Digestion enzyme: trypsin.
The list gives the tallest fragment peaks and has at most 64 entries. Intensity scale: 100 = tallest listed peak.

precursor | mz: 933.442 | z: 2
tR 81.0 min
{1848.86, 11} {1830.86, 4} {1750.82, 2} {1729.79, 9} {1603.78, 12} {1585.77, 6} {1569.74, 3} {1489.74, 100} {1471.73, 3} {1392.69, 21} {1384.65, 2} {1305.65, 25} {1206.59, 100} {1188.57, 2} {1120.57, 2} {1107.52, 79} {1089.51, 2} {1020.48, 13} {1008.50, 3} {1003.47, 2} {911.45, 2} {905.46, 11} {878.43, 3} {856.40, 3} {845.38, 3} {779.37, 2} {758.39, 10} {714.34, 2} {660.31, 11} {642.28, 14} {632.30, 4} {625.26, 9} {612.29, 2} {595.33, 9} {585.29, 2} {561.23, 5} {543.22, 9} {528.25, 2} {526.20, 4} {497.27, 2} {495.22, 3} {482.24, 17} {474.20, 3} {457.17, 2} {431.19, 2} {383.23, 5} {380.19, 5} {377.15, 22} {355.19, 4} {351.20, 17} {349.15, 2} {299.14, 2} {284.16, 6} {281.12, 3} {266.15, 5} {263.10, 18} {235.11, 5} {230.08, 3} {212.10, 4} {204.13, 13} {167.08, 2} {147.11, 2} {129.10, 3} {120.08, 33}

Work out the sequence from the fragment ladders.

The neutral mass is 1864.869 Da for the 2+ precursor at m/z 933.442.

y ions in order from the C-terminus, measured from water plus a proton (19.018):
y1 147.11: +128.09 = K
y2 204.13: +57.02 = G
y3 351.20: +147.07 = F
y4 482.24: +131.04 = M
y5 595.33: +113.09 = L/I
y6 758.39: +163.06 = Y
y7 905.46: +147.07 = F
y8 1020.48: +115.02 = D
y9 1107.52: +87.04 = S
y10 1206.59: +99.07 = V
y11 1305.65: +99.06 = V
y12 1392.69: +87.04 = S
y13 1489.74: +97.05 = P
y14 1603.78: +114.04 = N
How far from the last y ion to MH+? 262.10 = possibly D + F, or M + M

With a proton (1.007) as the starting point, the b ladder from the N-terminus reads:
b2 263.10: +262.09 = possibly D + F, or M + M
b3 377.15: +114.05 = N
b4 474.20: +97.05 = P
b5 561.23: +87.03 = S
b? 1384.65: +823.42 = a gap that this step does not resolve

Reading, N- to C-terminus: [262.09]NPSVVSDFYLMFGK (unresolved stretches are given as masses). Leu and Ile weigh the same, so both are written L.

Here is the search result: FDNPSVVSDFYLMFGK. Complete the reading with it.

FD accounts for the 262.09 gap (calc. 262.095).
The peptide's calculated mass is 1864.871 Da.

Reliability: almost certain
Ion assignments: y10 at 1206.59, y13 at 1489.74, y9 at 1107.52, imm. F at 120.08, y11 at 1305.65, b3 at 377.15, y12 at 1392.69, b2 at 263.10, y3 at 351.20, y4 at 482.24, b6-H2O at 642.28, y2 at 204.13, y8 at 1020.48, y14 at 1603.78, y7 at 905.46, y6 at 758.39, y5 at 595.33, b5-H2O at 543.22, y14-H2O at 1585.77, int(PSVV) at 383.23, b5 at 561.23, a2 at 235.11, int(NP) at 212.10, int(NPS-H2O) at 281.12, y13-H2O at 1471.73, b4 at 474.20, int(DN) at 230.08, y1-H2O at 129.10, b4-NH3 at 457.17, y10-H2O at 1188.57, y1 at 147.11, y8-NH3 at 1003.47, int(NPS) at 299.14, a3 at 349.15, b12 at 1384.65, y9-H2O at 1089.51